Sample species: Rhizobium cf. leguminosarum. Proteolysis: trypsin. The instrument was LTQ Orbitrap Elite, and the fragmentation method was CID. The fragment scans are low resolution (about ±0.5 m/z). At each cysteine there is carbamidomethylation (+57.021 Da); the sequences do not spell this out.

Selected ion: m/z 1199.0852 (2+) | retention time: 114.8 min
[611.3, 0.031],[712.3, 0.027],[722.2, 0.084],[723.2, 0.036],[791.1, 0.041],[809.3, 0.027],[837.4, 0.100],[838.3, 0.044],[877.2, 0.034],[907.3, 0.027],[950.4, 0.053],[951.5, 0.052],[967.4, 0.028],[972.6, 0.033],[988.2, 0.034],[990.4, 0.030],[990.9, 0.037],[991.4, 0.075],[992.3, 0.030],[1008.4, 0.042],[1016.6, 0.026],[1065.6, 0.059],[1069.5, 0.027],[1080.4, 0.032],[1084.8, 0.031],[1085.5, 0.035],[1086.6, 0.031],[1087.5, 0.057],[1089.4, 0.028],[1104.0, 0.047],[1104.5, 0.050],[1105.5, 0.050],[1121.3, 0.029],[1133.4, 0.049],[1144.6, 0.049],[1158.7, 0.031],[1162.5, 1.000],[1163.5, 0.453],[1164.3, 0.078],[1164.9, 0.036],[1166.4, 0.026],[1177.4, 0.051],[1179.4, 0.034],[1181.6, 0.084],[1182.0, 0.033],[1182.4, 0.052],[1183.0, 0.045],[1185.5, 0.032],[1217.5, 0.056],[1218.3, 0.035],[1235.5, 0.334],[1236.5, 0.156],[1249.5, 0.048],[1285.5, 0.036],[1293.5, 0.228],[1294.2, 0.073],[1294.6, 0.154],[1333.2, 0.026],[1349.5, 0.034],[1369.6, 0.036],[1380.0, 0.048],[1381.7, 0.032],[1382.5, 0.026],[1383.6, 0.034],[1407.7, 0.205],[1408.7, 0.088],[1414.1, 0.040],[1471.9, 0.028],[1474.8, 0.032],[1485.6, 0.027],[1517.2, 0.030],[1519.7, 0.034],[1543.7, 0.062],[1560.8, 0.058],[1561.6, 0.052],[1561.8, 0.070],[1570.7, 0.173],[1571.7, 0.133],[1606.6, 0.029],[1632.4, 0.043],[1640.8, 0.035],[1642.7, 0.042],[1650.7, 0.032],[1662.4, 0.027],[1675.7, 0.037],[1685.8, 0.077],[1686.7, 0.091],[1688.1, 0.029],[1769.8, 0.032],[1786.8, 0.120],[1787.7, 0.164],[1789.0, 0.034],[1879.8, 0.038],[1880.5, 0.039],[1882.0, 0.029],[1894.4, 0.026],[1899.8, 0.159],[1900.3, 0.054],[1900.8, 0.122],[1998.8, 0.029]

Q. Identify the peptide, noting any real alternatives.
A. DIGLVITDYNMPDIDGFELTR (almost certain)

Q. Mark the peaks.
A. {"y6": 722.2, "y7": 837.4, "y9": 1065.6, "y10": 1162.5, "y11": 1293.5, "y12": 1407.7, "y13": 1570.7, "y14": 1685.8, "y15": 1786.8, "y16": 1899.8, "y17": 1998.8, "b6": 611.3, "b10": 1104.5, "b11": 1235.5, "b14": 1560.8, "b15": 1675.7, "b17": 1879.8, "y10-H2O": 1144.6, "y15-NH3": 1769.8, "b10-NH3": 1087.5, "b11-H2O": 1217.5, "b14-NH3": 1543.7, "y6 iso1": 723.2, "y7 iso1": 838.3, "y10 iso1": 1163.5, "b11-H2O iso1": 1218.3, "b11 iso1": 1236.5, "y12 iso1": 1408.7, "b14 iso1": 1561.6, "y13 iso1": 1571.7, "y14 iso1": 1686.7, "y15 iso1": 1787.7}

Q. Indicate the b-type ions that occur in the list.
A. b6, b10, b11, b14, b15 and b17.

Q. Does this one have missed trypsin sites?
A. No site was missed.